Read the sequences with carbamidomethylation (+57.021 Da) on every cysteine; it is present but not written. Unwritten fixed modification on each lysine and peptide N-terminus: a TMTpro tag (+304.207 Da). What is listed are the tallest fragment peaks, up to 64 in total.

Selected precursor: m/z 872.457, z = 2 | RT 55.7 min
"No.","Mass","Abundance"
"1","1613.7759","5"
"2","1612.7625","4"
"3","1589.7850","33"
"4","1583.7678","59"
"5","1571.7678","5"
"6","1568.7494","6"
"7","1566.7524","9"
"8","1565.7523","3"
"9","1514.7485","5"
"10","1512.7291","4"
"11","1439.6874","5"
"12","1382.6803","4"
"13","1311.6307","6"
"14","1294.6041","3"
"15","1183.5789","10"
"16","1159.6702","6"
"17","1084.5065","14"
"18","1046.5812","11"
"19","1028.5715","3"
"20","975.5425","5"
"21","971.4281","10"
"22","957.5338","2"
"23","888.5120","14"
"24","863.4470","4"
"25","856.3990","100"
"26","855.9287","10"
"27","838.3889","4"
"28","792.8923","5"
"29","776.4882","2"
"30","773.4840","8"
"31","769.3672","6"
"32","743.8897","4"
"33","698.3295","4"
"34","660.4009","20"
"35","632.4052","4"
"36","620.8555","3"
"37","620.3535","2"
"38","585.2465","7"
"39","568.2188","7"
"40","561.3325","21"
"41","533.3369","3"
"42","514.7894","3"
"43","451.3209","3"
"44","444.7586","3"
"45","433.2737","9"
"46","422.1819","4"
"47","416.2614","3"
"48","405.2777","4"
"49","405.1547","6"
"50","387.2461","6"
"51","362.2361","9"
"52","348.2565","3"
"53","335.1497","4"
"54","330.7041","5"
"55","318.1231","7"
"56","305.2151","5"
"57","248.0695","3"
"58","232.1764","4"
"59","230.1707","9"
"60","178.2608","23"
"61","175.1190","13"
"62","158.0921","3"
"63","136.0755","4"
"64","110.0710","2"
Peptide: GAQVLDSAIYSCR [firm, 99%]
Intensity explained: 60%
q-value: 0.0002
Protein match: Obscurin (Obscn, A2AAJ9)
Protein positions: 2213-2225
Organism: Mus musculus
Neutral mass: 1742.899 Da
Matched peaks: 136.0755 Y immonium; 158.0921 y1-NH3; 175.1190 y1; 248.0695 SC internal; 305.2151 tag ion; 318.1231 y2-NH3; 335.1497 y2; 362.2361 b1; 405.1547 y3-NH3; 405.2777 a2; 422.1819 y3; 433.2737 b2; 533.3369 a3; 561.3325 b3; 568.2188 y4-NH3; 585.2465 y4; 632.4052 a4; 660.4009 b4; 698.3295 y5; 769.3672 y6; 773.4840 b5; 838.3889 y7-H2O; 856.3990 y7; 863.4470 prec-H2O(2+); 888.5120 b6; 957.5338 b7-H2O; 971.4281 y8; 975.5425 b7; 1028.5715 b8-H2O; 1046.5812 b8; 1084.5065 y9; 1159.6702 b9; 1183.5789 y10; 1294.6041 y11-NH3; 1311.6307 y11; 1382.6803 y12

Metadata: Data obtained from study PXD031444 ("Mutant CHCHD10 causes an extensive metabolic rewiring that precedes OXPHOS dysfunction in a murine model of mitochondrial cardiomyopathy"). This sample is of Mus musculus origin. Recorded for this sample: material: heart. The protein sample was treated with trypsin for digestion. Data were collected with HCD fragmentation on Orbitrap Fusion Lumos.